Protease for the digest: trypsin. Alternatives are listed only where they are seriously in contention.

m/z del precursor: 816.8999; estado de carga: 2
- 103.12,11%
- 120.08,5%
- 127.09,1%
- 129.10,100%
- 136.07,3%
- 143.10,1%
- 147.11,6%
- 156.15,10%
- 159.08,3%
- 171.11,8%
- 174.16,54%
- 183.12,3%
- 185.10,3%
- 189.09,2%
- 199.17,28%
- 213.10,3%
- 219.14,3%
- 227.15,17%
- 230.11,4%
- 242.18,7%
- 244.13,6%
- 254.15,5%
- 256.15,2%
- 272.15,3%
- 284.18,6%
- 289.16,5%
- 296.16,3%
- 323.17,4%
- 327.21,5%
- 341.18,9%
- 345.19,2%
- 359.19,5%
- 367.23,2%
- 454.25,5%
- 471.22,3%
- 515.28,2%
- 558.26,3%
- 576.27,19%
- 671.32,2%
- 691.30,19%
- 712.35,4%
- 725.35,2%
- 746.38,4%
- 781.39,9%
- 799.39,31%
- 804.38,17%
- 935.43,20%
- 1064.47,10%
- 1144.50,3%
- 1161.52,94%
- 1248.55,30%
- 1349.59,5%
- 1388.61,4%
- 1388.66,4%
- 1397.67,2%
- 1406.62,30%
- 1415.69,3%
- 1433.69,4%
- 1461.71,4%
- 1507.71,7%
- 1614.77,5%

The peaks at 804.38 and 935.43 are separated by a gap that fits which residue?
The residue mass of methionine (M) is 131.04, which matches the gap of 131.05.

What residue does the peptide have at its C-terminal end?
Arginine, written R.

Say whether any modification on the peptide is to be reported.
No reportable modification.

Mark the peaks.
y2 +NR 289.16, y5 +SAE 576.27, y6 +D 691.30, y7 +I 804.38, y8 +M 935.43, y9 +E 1064.47, y10 +P 1161.52, y11 +S 1248.55, y13 +GT 1406.62, y5-H2O 558.26, y10-NH3 1144.50, y13-H2O 1388.61, b4-H2O 367.23

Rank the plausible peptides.
ILGTSPEMIDSAENR 0.99

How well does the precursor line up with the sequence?
By calculation the m/z is 816.8985, which means an error of +1.7 ppm.